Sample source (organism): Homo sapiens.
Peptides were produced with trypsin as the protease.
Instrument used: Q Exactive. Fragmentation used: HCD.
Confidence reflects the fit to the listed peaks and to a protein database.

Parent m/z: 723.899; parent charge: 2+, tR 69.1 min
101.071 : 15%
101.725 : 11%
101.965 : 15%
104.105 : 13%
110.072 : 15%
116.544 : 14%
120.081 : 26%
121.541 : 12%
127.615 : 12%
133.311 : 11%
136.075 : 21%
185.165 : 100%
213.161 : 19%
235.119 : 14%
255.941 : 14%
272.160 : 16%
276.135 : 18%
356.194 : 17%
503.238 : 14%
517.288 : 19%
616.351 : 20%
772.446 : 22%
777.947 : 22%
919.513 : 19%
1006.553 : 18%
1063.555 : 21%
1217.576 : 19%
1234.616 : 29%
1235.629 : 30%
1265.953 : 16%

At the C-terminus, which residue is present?
Residue: lysine (K).

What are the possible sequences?
VIGNGSFGVVYQAK(+8), 0.99

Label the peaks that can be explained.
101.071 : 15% immonium Q
101.725 : 11% ?
101.965 : 15% ?
104.105 : 13% ?
110.072 : 15% ?
116.544 : 14% ?
120.081 : 26% immonium F
121.541 : 12% ?
127.615 : 12% ?
133.311 : 11% ?
136.075 : 21% immonium Y
185.165 : 100% a2
213.161 : 19% b2
235.119 : 14% ?
255.941 : 14% ?
272.160 : 16% ?
276.135 : 18% ?
356.194 : 17% ?
503.238 : 14% ?
517.288 : 19% y4
616.351 : 20% y5
772.446 : 22% y7
777.947 : 22% ?
919.513 : 19% y8
1006.553 : 18% y9
1063.555 : 21% y10
1217.576 : 19% ?
1234.616 : 29% y12
1235.629 : 30% y12 isotope
1265.953 : 16% ?

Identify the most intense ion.
The identity of the m/z 185.165 peak is a2: the first 2 residues (VI), charge 1+, minus CO.